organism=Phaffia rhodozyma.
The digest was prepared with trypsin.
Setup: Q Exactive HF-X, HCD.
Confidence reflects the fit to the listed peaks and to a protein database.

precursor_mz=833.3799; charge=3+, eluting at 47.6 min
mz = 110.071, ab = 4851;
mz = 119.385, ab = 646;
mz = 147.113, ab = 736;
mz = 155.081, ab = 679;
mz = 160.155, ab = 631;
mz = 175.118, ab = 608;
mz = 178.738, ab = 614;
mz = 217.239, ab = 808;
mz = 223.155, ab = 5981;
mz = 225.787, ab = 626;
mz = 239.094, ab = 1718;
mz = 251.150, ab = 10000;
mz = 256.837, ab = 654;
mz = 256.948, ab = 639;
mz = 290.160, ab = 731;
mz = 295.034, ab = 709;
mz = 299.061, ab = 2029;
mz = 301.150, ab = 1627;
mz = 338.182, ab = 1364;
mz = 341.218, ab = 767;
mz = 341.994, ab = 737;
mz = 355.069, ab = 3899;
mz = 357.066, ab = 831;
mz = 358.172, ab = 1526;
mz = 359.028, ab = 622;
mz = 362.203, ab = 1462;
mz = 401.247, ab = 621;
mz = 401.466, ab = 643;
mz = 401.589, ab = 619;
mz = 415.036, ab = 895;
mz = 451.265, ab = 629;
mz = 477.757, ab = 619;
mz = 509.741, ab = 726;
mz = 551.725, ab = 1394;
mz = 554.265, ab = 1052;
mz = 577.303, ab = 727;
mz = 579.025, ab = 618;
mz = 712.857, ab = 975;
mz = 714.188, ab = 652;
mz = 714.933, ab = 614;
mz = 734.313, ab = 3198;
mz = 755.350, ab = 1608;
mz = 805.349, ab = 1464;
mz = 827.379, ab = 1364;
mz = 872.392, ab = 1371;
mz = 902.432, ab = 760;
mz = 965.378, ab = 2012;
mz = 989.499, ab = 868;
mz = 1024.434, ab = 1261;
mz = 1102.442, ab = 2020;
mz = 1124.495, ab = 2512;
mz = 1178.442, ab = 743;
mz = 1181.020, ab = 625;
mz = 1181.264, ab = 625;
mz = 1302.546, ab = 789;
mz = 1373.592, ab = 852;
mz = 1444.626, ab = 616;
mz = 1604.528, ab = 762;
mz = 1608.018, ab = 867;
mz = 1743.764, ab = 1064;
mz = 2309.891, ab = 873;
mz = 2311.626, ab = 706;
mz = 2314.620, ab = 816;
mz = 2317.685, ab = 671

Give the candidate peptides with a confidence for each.
1. HLSLSGC[Carbamidomethyl]PTTAASIHC[Carbamidomethyl]APC[Carbamidomethyl]DNTK - near certain

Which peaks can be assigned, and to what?
ion	m/z
b2	251.150
a2	223.155
Imm-H	110.071
y6	734.313
y21^2	1124.495
y9	1102.442
y8	965.378
b7	755.350
y7	805.349
y3	362.203
y9^2	551.725
y16^2	872.392
b3	338.182
prec-18^3	827.379
y19^2	1024.434
y16	1743.764
b11-18^2	554.265
y12	1373.592
y11	1302.546
y1	147.113
b6-18	577.303
b4	451.265
y13	1444.626

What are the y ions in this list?
y1, y3, y6, y7, y8, y9, y11, y12, y13, y16, y19 and y21.

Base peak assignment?
m/z 251.150 is identified as b2, representing the first 2 residues (HL), charge 1+.

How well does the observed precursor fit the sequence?
The theoretical value, m/z 833.3789, yields a relative error of +1.2 ppm.